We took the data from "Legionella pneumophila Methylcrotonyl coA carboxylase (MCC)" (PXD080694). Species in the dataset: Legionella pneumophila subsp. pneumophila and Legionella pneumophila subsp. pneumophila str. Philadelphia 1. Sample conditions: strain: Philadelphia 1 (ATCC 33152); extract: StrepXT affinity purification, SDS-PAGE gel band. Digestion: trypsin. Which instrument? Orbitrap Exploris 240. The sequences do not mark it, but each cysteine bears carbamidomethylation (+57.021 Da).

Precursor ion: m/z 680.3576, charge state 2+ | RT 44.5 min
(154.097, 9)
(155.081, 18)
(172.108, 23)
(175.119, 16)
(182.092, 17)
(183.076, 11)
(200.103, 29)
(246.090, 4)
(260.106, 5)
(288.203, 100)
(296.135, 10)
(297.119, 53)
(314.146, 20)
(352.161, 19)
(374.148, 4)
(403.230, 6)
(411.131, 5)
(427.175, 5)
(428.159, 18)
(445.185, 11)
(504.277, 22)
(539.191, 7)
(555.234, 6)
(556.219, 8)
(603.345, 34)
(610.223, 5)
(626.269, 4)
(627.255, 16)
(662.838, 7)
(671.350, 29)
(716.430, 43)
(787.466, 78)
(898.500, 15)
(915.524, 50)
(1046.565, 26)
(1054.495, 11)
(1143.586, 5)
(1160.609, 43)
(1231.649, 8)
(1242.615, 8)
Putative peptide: QANMQALVTDLR, almost certain
Modified residues: none
Mass error: +2.2 ppm
Bond coverage: 11 of 11
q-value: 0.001
Source protein: Propionyl CoA carboxylase beta subunit (lpg1827, Q5ZUH1)
Protein positions: 19-30
Protein's organism: Legionella pneumophila
Precursor neutral mass: 1358.701 Da
Ions assigned:
172.108	a2
175.119	y1
182.092	b2-18
183.076	b2-17
200.103	b2
246.090	int NM
260.106	int MQ
288.203	y2
296.135	b3-18
297.119	b3-17
314.146	b3
374.148	int NMQ
403.230	y3
427.175	b4-18
428.159	b4-17
445.185	b4
504.277	y4
555.234	b5-18
556.219	b5-17
603.345	y5
626.269	b6-18
627.255	b6-17
671.350	precursor-18^2
716.430	y6
787.466	y7
898.500	y8-17
915.524	y8
1046.565	y9
1054.495	b10-18
1143.586	y10-17
1160.609	y10
1231.649	y11